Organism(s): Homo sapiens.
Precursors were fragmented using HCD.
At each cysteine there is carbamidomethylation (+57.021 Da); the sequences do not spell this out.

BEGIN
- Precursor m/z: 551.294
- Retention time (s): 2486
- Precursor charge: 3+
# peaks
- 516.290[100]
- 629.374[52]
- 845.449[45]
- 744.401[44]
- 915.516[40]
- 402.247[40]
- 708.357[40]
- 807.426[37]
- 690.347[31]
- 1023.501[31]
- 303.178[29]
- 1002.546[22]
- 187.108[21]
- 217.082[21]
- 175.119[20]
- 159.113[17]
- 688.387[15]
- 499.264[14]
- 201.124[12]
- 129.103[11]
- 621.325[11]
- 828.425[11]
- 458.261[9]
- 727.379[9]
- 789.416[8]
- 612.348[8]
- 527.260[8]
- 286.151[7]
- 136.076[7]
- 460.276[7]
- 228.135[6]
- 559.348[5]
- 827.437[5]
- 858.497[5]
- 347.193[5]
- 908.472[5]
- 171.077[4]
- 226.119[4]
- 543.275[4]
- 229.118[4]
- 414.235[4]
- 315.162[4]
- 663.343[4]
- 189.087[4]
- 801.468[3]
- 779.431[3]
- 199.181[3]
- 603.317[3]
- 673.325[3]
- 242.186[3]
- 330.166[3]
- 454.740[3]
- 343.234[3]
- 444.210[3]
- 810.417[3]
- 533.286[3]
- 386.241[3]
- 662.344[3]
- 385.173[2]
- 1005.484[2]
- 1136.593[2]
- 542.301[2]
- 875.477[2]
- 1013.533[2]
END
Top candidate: KLTN(+0.98)YSVTDLNVQR - 0.99
Chemical formula: C71H118N20O25
Calculated mass: 1650.8577 Da
Intensity explained: 80%
Source protein: Interferon gamma (IFNG, P01579)
Protein positions: 117-130
Neutral mass: 1650.860 Da
Explained peaks: 136.08 imm(Y) | 159.11 internal SV-CO | 175.12 y1 | 187.11 internal SV | 189.09 internal TN(+0.98)-CO | 201.12 internal VT | 217.08 internal TN(+0.98) | 228.14 internal LN | 229.12 internal DL | 242.19 b2 | 286.15 y2-NH3 | 303.18 y2 | 330.17 internal LTN(+0.98) | 343.23 b3 | 402.25 y3 | 444.21 internal TDLN | 454.74 b8²⁺ | 458.26 b4 | 499.26 y4-NH3 | 516.29 y4 | 603.32 b5-H2O | 612.35 y5-NH3 | 621.33 b5 | 629.37 y5 | 690.35 b6-H2O | 708.36 b6 | 727.38 y6-NH3 | 744.40 y6 | 779.43 a7 | 789.42 b7-H2O | 807.43 b7 | 827.44 y7-H2O | 828.43 y7-NH3 | 845.45 y7 | 908.47 b8 | 1005.48 b9-H2O | 1013.53 y9-H2O | 1023.50 b9 | 1136.59 b10